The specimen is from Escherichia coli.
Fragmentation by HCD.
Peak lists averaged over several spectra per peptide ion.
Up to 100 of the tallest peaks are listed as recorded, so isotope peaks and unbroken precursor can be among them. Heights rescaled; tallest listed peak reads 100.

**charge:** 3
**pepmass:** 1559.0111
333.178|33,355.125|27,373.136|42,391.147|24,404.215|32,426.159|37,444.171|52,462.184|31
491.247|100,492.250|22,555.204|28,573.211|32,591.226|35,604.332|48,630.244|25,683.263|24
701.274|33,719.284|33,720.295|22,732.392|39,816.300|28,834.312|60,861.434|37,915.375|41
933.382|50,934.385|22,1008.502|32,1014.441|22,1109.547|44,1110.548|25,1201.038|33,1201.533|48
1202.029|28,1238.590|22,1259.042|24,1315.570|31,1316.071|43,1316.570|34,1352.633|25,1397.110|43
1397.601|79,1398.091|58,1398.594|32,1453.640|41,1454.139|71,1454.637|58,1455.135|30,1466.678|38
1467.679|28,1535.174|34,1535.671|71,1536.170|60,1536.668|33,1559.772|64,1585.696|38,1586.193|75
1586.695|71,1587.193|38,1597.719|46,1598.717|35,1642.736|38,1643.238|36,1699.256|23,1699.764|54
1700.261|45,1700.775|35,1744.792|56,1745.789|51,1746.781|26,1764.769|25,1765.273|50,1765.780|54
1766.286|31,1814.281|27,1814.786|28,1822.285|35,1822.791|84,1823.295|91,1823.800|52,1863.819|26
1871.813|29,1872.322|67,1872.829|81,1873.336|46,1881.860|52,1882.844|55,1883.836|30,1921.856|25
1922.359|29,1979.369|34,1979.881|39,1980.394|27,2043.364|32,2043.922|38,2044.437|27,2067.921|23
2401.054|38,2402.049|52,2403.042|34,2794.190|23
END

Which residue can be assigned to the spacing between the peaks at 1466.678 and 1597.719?
The spacing of 131.041 matches methionine (M), whose residue mass is 131.040.

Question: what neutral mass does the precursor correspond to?
Take the m/z, subtract 1.00728, multiply what remains by 3, and you get 4674.011 Da.

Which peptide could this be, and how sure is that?
STDSAEGADVVDMNLTYLYNDGEFWHFMNNETFEQLSADAK 99%

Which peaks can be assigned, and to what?
y3+ (333.178), y4+ (404.215), y5+ (491.247), y6+ (604.332), y7+ (732.392), y8+ (861.434), y9+ (1008.502), y10+ (1109.547), y11+ (1238.590), y12+ (1352.633), y13+ (1466.678), y14+ (1597.719), y15+ (1744.792), y16+ (1881.860), y17+ (2067.921), y20+ (2401.054), y20++ (1201.038), y22++ (1315.570), y23++ (1397.110), y24++ (1453.640), y25++ (1535.174), y26++ (1585.696), y28++ (1699.256), y29++ (1764.769), y30++ (1822.285), y31++ (1871.813), b4+ (391.147), b5+ (462.184), b6+ (591.226), b8+ (719.284), b9+ (834.312), b10+ (933.382), b25+ (2794.190), y16-H2O+ (1863.819), b4-H2O+ (373.136), b5-H2O+ (444.171), b6-H2O+ (573.211), b7-H2O+ (630.244), b8-H2O+ (701.274), b9-H2O+ (816.300), b10-H2O+ (915.375), b11-H2O+ (1014.441), internal NLTY (492.250), b8+ M+1 (720.295), b10+ M+1 (934.385), y10+ M+1 (1110.548), y20++ M+1 (1201.533), y20++ M+2 (1202.029), y22++ M+1 (1316.071), y22++ M+2 (1316.570), y23++ M+1 (1397.601), y23++ M+2 (1398.091), y23++ M+3 (1398.594), y24++ M+1 (1454.139), y24++ M+2 (1454.637), y24++ M+3 (1455.135), y13+ M+1 (1467.679), y25++ M+1 (1535.671), y25++ M+2 (1536.170), y25++ M+3 (1536.668), y26++ M+1 (1586.193), y26++ M+2 (1586.695), y26++ M+3 (1587.193), y14+ M+1 (1598.717), y28++ M+1 (1699.764), y28++ M+2 (1700.261), y28++ M+3 (1700.775), y15+ M+1 (1745.789), y15+ M+2 (1746.781), y29++ M+1 (1765.273), y29++ M+2 (1765.780), y29++ M+3 (1766.286), y30++ M+1 (1822.791), y30++ M+2 (1823.295), y30++ M+3 (1823.800), y31++ M+1 (1872.322), y31++ M+2 (1872.829), y31++ M+3 (1873.336), y16+ M+1 (1882.844), y16+ M+2 (1883.836), y20+ M+1 (2402.049), y20+ M+2 (2403.042)